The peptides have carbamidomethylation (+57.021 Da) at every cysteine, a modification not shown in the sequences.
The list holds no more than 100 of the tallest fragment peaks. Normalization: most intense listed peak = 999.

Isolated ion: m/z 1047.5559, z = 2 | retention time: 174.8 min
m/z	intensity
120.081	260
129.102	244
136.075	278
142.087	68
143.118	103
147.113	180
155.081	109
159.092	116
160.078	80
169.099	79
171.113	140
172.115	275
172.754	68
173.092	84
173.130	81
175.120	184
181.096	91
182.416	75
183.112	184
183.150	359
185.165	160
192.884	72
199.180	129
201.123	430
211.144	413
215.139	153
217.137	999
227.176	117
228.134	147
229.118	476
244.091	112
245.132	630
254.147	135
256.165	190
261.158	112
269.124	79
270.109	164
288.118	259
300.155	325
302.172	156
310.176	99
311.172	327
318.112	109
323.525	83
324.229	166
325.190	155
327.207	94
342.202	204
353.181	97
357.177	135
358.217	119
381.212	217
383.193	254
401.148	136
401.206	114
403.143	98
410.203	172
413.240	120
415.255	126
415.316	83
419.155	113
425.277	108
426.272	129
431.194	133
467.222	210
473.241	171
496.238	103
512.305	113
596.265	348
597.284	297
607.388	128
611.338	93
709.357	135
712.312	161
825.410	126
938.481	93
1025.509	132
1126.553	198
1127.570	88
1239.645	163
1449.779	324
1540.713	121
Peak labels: 129.102 -> y1-H2O; 136.075 -> imm. Y; 147.113 -> y1; 217.137 -> a2; 245.132 -> b2; 270.109 -> int(DAT-H2O); 288.118 -> int(DAT); 300.155 -> int(LDA); 302.172 -> int(ITS); 310.176 -> y2; 324.229 -> int(PII); 342.202 -> int(ILD); 358.217 -> b3; 381.212 -> y3; 403.143 -> int(DTDA); 413.240 -> int(ILDA); 415.255 -> int(IITS); 425.277 -> int(TPII); 473.241 -> b4; 496.238 -> y4; 512.305 -> int(PIITS); 597.284 -> y5; 712.312 -> y6; 938.481 -> y8; 1025.509 -> y9; 1126.553 -> y10; 1239.645 -> y11; 1449.779 -> y13
Call: MILDATPIITSLLDTDAYK
Confidence: confident
Elemental formula: C94H156N20O31S
Bonds covered: 14 of 18
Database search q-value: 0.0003
Source protein: Nicotinate phosphoribosyltransferase (pncB, B4EVC0)
Position in protein: 1-19
Taxon: Proteus mirabilis
Precursor neutral mass: 2093.097 Da
Residues the ladder does not order: M1-I2, A5-T6, P7-I8

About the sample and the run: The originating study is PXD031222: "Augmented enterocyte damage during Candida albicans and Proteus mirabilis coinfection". The study covers Candida albicans and Proteus mirabilis HI4320. Recorded for this sample: strain: HI4320; medium: KBM cell culture medium; treatment: none (unconditioned medium); time: 5 h. Digestion was done with trypsin. Mass spectrometer used: Q Exactive HF.